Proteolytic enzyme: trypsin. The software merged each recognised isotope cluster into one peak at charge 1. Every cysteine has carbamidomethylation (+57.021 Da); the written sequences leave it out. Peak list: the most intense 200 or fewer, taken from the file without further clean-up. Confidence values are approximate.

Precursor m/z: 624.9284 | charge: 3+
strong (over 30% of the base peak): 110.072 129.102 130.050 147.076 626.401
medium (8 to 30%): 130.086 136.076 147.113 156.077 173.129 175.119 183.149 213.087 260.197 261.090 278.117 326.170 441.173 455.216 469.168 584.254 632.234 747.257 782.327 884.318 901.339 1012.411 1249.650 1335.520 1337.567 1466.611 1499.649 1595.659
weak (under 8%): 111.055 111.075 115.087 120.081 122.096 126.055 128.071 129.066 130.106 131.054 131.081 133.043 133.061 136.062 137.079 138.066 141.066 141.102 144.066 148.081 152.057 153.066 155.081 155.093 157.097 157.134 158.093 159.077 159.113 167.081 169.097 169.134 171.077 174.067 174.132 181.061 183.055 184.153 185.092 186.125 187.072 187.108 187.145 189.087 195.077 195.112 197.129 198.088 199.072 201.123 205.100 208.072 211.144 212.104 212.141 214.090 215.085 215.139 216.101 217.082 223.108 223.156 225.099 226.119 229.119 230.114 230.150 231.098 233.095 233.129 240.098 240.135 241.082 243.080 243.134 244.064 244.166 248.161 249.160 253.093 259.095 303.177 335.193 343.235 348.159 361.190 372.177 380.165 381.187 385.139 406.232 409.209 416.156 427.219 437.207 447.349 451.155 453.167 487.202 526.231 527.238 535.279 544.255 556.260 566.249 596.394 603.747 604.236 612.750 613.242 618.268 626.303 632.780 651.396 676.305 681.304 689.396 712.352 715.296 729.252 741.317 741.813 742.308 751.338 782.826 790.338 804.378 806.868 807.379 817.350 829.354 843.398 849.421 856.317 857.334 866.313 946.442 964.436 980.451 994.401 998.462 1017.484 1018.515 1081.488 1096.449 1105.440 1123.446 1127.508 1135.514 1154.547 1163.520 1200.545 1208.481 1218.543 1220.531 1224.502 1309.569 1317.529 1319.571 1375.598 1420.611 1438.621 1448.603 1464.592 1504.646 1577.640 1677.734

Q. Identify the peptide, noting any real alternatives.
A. DTDHYDHKPDLEEMQ, almost certain, 99%

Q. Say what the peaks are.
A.
| m/z | ion |
|---|---|
| 110.07 | H immonium |
| 111.08 | H immonium M+1 |
| 129.07 | y1-H2O |
| 130.05 | y1-NH3 |
| 131.05 | y1-NH3 M+1 |
| 136.08 | Y immonium |
| 137.08 | Y immonium M+1 |
| 147.08 | y1 |
| 148.08 | y1 M+1 |
| 185.09 | internal-PD-CO |
| 189.09 | a2 |
| 199.07 | b2-H2O |
| 201.12 | internal-DL-CO |
| 213.09 | internal-PD |
| 214.09 | internal-PD M+1 |
| 215.14 | internal-LE-CO |
| 217.08 | b2 |
| 225.10 | internal-DH-CO |
| 229.12 | internal-DL |
| 231.10 | internal-EE-CO |
| 241.08 | internal-EE-H2O |
| 243.13 | internal-LE |
| 253.09 | internal-DH |
| 259.10 | internal-EE |
| 261.09 | y2-NH3 |
| 278.12 | y2 |
| 326.17 | internal-PDL |
| 372.18 | internal-LEE |
| 381.19 | internal-DHK |
| 416.16 | internal-DHY |
| 441.17 | a4 |
| 451.16 | b4-H2O |
| 455.22 | internal-PDLE |
| 469.17 | b4 |
| 487.20 | internal-DLEE |
| 544.26 | internal-YDHK |
| 584.25 | internal-PDLEE |
| 603.75 | b10-H2O++ |
| 604.24 | b10-NH3++ |
| 612.75 | b10++ |
| 632.23 | b5 |
| 715.30 | internal-PDLEEM |
| 729.25 | b6-H2O |
| 747.26 | b6 |
| 856.32 | a7 |
| 866.31 | b7-H2O |
| 884.32 | b7 |
| 994.40 | b8-H2O |
| 1012.41 | b8 |
| 1224.50 | b10 |
| 1319.57 | b11-H2O |
| 1337.57 | b11 |
| 1438.62 | a12 |
| 1448.60 | b12-H2O |
| 1466.61 | b12 |
| 1577.64 | b13-H2O |
| 1595.66 | b13 |

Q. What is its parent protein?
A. Flt3-interacting zinc finger protein 1 (LOC118274734, A0A9R0EP91, Spodoptera frugiperda), residues 382 to 396; number of other genes with the same peptide: 1.

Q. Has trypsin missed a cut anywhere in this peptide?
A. None were missed.

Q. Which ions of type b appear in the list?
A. b2, b4, b5, b6, b7, b8, b10, b11, b12 and b13.

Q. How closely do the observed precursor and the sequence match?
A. The mass error is +0.1 ppm, as the calculated m/z is 624.9283.